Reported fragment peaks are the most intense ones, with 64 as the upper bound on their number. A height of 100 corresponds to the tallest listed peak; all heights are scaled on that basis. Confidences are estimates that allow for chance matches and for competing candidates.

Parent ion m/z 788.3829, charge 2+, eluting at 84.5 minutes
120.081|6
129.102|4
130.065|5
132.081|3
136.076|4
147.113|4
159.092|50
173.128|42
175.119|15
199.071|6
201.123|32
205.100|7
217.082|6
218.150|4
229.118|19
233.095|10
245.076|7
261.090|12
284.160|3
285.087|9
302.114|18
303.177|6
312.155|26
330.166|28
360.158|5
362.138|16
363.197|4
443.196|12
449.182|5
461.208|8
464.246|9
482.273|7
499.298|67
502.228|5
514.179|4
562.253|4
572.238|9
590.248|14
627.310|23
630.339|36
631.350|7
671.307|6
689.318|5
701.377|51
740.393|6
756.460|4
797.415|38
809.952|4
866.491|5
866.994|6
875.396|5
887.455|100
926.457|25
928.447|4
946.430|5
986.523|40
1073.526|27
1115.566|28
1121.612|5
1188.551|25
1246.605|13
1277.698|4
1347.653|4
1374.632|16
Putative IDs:
  DLTMEVWAMPVQR [99%]
PTMs: none
Chemical formula: C69H110N18O20S2
Error: -4.6 ppm
Intensity explained: 65%
Bond coverage: 10 of 12
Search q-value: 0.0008
Source protein: Extracellular solute-binding protein, family 5 (Pden_1671, A1B2M4)
Position in protein: 371-383
Neutral mass: 1574.751 Da
Fragment annotation:
159.092  immonium W
175.119  y1
201.123  a2
205.100  internal TM-CO
229.118  b2
233.095  internal TM
261.090  internal ME
303.177  y2
312.155  b3-H2O
330.166  b3
360.158  internal MEV
362.138  internal TME
443.196  b4-H2O
461.208  b4
482.273  y4-NH3
499.298  y4
562.253  a5
572.238  b5-H2O
590.248  b5
630.339  y5
671.307  b6-H2O
689.318  b6
701.377  y6
875.396  b7
887.455  y7
946.430  b8
986.523  y8
1115.566  y9
1246.605  y10
1347.653  y11

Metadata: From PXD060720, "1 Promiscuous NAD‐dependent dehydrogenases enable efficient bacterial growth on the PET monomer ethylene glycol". The sample was taken from Paracoccus denitrificans SD1. Conditions of this sample: material: cells. Proteins were digested with trypsin. Data were collected with HCD fragmentation on Orbitrap Exploris 480.